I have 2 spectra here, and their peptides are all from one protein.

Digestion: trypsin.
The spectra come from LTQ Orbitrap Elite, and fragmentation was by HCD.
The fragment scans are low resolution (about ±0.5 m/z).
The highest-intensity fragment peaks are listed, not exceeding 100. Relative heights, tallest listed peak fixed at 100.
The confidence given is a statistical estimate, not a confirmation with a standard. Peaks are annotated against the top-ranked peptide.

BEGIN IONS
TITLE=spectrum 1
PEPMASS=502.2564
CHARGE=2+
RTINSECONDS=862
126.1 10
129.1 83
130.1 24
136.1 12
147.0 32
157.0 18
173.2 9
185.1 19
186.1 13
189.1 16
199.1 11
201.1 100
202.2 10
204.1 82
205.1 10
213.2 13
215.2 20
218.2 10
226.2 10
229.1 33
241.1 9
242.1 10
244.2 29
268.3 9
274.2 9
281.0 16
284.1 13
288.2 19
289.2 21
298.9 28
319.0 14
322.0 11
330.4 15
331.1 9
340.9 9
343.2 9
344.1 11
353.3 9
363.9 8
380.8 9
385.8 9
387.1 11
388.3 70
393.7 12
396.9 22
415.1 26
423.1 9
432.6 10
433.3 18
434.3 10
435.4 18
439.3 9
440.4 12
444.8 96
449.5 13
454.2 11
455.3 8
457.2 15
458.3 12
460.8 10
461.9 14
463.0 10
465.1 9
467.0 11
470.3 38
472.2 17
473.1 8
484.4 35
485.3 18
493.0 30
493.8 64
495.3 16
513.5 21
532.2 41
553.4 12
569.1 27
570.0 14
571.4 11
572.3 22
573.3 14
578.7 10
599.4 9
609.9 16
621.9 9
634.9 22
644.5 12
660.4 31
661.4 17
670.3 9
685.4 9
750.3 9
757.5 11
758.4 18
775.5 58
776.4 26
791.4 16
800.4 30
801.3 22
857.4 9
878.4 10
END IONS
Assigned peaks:
* 201.1 = a2+
* 444.8 = y8++
* 129.1 = y1-H2O+
* 204.1 = y2+
* 388.3 = y7++
* 775.5 = y7+
* 532.2 = y5+
* 229.1 = b2+
* 147.0 = y1+
* 660.4 = y6+
* 800.4 = b7+
* 493.0 = prec-H2O++
* 776.4 = y7+ iso1
* 433.3 = y4+
* 661.4 = y6+ iso1
* 472.2 = b4+
* 319.0 = y3+
* 571.4 = b5+
* 454.2 = b4-H2O+
* 344.1 = b3+
* 857.4 = b8+
* 685.4 = b6+
Rank 1: DLDKVNDGK
Certainty: 0.99
Alternatives: nothing close

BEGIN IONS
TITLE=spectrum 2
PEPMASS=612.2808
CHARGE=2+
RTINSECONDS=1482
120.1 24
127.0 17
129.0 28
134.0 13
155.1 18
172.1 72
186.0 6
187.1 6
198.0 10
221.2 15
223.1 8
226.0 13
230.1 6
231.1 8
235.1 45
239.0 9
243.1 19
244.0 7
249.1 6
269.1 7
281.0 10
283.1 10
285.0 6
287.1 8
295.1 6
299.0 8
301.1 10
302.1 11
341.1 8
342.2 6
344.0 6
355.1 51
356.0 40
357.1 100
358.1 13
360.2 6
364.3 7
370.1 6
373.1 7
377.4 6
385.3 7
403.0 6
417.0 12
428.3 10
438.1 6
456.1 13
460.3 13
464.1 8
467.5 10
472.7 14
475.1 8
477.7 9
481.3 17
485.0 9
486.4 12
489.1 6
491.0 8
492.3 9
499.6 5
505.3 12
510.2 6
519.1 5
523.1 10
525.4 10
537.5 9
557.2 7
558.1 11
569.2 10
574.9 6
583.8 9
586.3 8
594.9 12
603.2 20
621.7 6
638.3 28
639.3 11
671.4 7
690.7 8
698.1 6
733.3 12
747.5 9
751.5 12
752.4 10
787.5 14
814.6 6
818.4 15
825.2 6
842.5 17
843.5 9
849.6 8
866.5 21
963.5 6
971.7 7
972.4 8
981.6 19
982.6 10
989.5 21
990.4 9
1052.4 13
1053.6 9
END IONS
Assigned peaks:
* 172.1 = b2+
* 235.1 = y2+
* 638.3 = y5+
* 120.1 = Imm-F
* 989.5 = b9+
* 866.5 = y7+
* 603.2 = prec-H2O++
* 981.6 = y8+
* 243.1 = b3+
* 155.1 = b2-NH3+
* 842.5 = b8+
* 1052.4 = y9+
* 456.1 = b5-NH3+
* 134.0 = y1+
* 226.0 = b3-NH3+
* 358.1 = b4+
* 751.5 = y6+
* 639.3 = y5+ iso1
* 569.2 = b6-NH3+
* 982.6 = y8+ iso1
* 843.5 = b8+ iso1
* 990.4 = b9+ iso1
* 583.8 = y10++
* 972.4 = b9-NH3+
* 586.3 = b6+
* 341.1 = b4-NH3+
* 510.2 = y4+
* 963.5 = y8-H2O+
Rank 1: GNADDLKQFTD
Certainty: 0.99
Alternatives: nothing close

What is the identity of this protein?
cellulase (Ccel_0428, B8I5Z4, Ruminiclostridium cellulolyticum).

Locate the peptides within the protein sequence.
DLDKVNDGK (710-718), GNADDLKQFTD (868-878).

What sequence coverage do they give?
They cover 20 of 930 residues (2%).